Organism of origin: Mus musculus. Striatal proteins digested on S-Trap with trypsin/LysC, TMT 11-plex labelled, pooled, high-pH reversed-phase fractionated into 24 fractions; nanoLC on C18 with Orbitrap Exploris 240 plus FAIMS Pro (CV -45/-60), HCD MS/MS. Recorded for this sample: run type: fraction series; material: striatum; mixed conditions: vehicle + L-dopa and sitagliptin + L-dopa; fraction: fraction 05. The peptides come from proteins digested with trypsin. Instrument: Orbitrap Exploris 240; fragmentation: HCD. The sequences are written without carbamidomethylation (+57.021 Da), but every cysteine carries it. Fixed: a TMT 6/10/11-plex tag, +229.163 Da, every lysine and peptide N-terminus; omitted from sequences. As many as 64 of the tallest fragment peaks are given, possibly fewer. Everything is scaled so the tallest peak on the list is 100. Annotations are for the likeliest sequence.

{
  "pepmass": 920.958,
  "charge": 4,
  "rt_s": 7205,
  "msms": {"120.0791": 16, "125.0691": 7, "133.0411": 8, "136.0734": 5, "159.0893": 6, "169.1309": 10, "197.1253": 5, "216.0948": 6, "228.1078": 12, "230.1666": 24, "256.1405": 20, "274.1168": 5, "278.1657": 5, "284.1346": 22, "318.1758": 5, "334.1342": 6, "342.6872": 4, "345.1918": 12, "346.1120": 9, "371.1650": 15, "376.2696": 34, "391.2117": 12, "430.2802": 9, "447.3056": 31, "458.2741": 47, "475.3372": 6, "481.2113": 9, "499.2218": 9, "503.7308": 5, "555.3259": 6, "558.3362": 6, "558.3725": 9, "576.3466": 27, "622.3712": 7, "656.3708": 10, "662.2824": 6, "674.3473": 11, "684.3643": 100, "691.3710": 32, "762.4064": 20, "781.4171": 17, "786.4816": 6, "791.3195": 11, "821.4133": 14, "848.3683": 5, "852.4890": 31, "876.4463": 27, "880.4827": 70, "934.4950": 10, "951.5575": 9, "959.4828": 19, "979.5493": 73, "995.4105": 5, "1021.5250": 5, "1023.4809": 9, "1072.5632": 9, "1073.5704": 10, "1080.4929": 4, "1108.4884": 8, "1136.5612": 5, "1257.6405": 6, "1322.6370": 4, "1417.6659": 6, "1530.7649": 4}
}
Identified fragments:
y1 +K 376.2696
y2 +A 447.3056
y3 +E 576.3466
y4 +D 691.3710
y5 +A 762.4064
y6 +N 876.4463
y7 +M[+15.9949] 1023.4809
y8 +L 1136.5612
b1 +D 345.1918
b2 +L 458.2741
b3 +P 555.3259
b4 +E 684.3643
b5 +P 781.4171
b6 +V 880.4827
b7 +V 979.5493
y3-H2O 558.3362
y4-NH3 674.3473
y7-CH4SO 959.4828
y7-NH3++ 503.7308
y8-CH4SO 1072.5632
y10-CH4SO 1257.6405
y11-CH4SO 1417.6659
a2 430.2802
a4 656.3708
a6 852.4890
a7 951.5575
internal PV-CO 169.1309
internal PV 197.1253
internal SQ 216.0948
internal PW-CO 256.1405
internal LC 274.1168
internal PW 284.1346
internal GFL 318.1758
internal EGF 334.1342
internal CGQ 346.1120
internal PWS 371.1650
internal PWSQ 499.2218
internal PWSQY 662.2824
internal PWSQYE 791.3195
immonium F 120.0791
immonium C(cam) 133.0411
immonium Y 136.0734
immonium W 159.0893
whole tag 230.1666
y8-CH4SO iso1 1073.5704
Top candidate: DLPEPVVPWSQYEGFLLCGQLM[+15.9949]NADEAK - 90%
PTMs: oxidation on M22
Elemental formula: C160[13C]8H256N36[15N]2O50S2
Share of listed intensity explained: 86%
Bond coverage: 15 of 27
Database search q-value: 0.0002
Taxon: Mus musculus
Observed mass: 3679.803 Da
Order taken from the database: P8-Q20